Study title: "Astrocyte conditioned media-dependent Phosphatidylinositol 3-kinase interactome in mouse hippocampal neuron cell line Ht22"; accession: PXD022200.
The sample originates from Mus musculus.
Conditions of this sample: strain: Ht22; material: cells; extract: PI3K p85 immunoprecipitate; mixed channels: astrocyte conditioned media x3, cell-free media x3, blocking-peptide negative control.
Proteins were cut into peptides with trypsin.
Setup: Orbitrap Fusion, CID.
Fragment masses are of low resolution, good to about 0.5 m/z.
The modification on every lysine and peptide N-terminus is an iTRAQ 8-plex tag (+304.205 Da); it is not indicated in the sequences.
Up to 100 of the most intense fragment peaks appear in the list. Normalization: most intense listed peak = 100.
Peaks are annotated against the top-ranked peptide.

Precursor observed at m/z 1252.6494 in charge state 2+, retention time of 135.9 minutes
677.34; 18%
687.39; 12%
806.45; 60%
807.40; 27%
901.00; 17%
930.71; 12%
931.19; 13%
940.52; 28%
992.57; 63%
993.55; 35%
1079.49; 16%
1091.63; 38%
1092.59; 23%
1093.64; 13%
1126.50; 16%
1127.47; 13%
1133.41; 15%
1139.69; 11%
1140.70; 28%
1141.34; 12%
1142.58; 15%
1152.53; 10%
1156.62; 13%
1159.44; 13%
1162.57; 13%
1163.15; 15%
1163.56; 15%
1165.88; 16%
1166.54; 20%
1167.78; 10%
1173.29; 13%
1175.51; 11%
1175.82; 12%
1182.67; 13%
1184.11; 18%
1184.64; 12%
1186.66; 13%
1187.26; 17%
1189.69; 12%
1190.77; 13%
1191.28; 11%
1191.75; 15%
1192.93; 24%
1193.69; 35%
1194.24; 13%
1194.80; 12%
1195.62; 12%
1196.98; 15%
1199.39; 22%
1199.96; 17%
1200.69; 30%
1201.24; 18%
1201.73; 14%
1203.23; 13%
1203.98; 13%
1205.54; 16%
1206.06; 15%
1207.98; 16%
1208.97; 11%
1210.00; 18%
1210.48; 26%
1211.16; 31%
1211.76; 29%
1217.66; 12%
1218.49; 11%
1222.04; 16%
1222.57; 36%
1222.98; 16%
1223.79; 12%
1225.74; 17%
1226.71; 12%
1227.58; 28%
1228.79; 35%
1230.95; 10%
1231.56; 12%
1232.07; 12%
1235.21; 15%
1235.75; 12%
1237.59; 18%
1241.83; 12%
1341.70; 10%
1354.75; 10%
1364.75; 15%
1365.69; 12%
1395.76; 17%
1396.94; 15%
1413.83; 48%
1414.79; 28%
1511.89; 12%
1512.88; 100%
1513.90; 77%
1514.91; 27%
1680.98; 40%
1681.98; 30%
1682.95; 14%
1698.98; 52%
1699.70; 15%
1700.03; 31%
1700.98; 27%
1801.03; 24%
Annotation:
ion	m/z
y8	806.45
y10 +SV	992.57
y11 +V	1091.63
y12 +V	1190.77
y14 +SS	1364.75
b6	940.52
b8 +SL	1140.70
b9 +S	1227.58
b11 +SV	1413.83
b12 +V	1512.88
b14 +SV	1698.98
y7-H2O	687.39
b11-H2O	1395.76
b14-H2O	1680.98
y8 isotope	807.40
y10 isotope	993.55
y11 isotope	1092.59
y14 isotope	1365.69
b11-H2O isotope	1396.94
b11 isotope	1414.79
b12 isotope	1513.90
b14-H2O isotope	1681.98
Leading candidate: QSSGLYSLSSVVSVTSSSQPVT (very low, 25%)
Neutral mass: 2503.284 Da